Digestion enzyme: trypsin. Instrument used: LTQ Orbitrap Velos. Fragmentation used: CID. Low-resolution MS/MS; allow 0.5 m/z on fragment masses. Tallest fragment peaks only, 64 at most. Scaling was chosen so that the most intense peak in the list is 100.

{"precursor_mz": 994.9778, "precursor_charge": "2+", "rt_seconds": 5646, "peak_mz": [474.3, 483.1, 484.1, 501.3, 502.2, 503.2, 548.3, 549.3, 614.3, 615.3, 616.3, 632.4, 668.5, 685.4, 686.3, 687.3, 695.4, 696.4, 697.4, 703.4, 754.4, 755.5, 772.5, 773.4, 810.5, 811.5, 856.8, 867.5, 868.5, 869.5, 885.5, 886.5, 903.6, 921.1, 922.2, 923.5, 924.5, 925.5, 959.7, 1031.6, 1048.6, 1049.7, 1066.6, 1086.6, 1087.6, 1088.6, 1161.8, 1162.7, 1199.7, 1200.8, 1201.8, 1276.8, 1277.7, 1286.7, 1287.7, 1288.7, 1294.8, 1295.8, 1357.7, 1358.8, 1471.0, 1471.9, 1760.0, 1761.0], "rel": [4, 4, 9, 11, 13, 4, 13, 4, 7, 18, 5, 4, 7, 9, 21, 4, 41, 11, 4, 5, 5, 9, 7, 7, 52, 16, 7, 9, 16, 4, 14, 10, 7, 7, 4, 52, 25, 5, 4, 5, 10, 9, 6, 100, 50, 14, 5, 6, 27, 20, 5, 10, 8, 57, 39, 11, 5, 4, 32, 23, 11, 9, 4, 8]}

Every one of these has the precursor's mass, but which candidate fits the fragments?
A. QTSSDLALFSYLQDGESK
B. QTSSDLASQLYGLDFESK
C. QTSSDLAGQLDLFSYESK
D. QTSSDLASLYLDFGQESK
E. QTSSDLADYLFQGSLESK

D, peptide QTSSDLASLYLDFGQESK. For the b and y ions, the match counts are 6 for A, 8 for B, 7 for C, 15 for D and 6 for E.

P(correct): 0.99
Ion assignments: {"548.3": "y5", "695.4": "y6", "810.5": "y7", "923.5": "y8", "1086.6": "y9", "1199.7": "y10", "1286.7": "y11", "1357.7": "y12", "1471.0": "y13", "1760.0": "y16", "632.4": "b6", "703.4": "b7", "903.6": "b9", "1066.6": "b10", "1294.8": "b12", "474.3": "y4-NH3", "501.3": "b5-H2O", "502.2": "b5-NH3", "614.3": "b6-H2O", "615.3": "b6-NH3", "685.4": "b7-H2O", "686.3": "b7-NH3", "772.5": "b8-H2O", "773.4": "b8-NH3", "885.5": "b9-H2O", "1048.6": "b10-H2O", "1161.8": "b11-H2O", "1162.7": "b11-NH3", "1276.8": "b12-H2O", "503.2": "b5-NH3 iso1", "549.3": "y5 iso1", "616.3": "b6-NH3 iso1", "687.3": "b7-NH3 iso1", "696.4": "y6 iso1", "811.5": "y7 iso1", "924.5": "y8 iso1", "1087.6": "y9 iso1", "1200.8": "y10 iso1", "1277.7": "b12-H2O iso1", "1287.7": "y11 iso1", "1295.8": "b12 iso1", "1358.8": "y12 iso1", "1471.9": "y13 iso1"}